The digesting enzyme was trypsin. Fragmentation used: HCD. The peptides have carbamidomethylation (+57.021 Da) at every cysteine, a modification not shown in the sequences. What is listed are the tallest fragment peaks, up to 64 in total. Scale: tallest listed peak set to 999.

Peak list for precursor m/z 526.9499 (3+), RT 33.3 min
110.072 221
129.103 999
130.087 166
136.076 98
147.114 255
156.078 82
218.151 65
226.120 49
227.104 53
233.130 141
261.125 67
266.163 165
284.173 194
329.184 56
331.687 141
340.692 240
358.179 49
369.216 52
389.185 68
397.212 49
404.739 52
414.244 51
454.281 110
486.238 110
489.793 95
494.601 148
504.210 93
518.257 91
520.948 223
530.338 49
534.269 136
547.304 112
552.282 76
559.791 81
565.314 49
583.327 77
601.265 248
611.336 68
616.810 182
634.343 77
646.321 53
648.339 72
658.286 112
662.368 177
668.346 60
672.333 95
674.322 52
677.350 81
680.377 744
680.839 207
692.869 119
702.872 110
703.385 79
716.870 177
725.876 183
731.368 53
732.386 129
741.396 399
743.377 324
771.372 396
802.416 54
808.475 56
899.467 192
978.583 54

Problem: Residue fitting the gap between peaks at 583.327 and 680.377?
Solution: The observed gap, 97.050, agrees with the residue mass of proline (P), 97.053.

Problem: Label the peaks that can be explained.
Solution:
  147.114 y1
  284.173 y2
  454.281 y4
  583.327 y5
  680.377 y6
  340.692 y6²⁺
  808.475 y7
  404.739 y7²⁺
  978.583 y9
  489.793 y9²⁺
  547.304 y10²⁺
  611.336 y11²⁺
  692.869 y12²⁺
  741.396 y13²⁺
  494.601 y13³⁺
  358.179 b3
  486.238 b4
  601.265 b5
  658.286 b6
  771.372 b7
  899.467 b8
  648.339 b12²⁺
  716.870 b13²⁺
  129.103 y1-H2O
  130.087 y1-NH3
  266.163 y2-H2O
  565.314 y5-H2O
  662.368 y6-H2O
  331.687 y6-H2O²⁺
  732.386 y13-H2O²⁺
  743.377 a7
  520.948 parent-H2O³⁺
  227.104 int(PE)
  233.130 int(PY-CO)
  261.125 int(PY)
  389.185 int(PYQ)
  397.212 int(PEGI)
  504.210 int(PYQD)
  534.269 int(PEGIH)
  674.322 int(PYQDGL)
  110.072 immonium H
  136.076 immonium Y

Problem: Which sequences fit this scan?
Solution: PPYQDGLKPEGIHK
Confidence: 99%